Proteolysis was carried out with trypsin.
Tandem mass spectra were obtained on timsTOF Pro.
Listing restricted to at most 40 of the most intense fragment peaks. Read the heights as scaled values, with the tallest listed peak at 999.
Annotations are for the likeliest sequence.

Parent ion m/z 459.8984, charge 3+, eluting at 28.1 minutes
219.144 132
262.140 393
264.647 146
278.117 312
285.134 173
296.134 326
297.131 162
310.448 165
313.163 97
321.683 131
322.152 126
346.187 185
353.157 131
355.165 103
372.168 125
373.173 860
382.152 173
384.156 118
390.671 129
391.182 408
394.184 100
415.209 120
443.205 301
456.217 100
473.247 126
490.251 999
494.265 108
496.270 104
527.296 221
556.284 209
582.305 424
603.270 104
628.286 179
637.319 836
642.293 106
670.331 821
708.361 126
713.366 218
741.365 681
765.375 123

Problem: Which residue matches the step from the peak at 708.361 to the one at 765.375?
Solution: The separation is 57.014, consistent with glycine (G) at residue mass 57.021.

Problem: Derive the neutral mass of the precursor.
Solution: 1376.673 Da, the result of (m/z minus 1.00728) times 3.

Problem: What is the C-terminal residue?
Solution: Lysine, written K.

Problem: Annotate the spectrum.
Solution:
262.140 → y2
285.134 → HF internal
296.134 → b3
372.168 → SHF internal
373.173 → y3-18
391.182 → y3
415.209 → a4
443.205 → b4
490.251 → y4
556.284 → b5
637.319 → y5
670.331 → b7
708.361 → y6
741.365 → b8
765.375 → y7

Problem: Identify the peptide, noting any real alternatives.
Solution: ASHFIGGAFVEDK, probability 0.99

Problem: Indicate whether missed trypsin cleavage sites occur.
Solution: None were missed.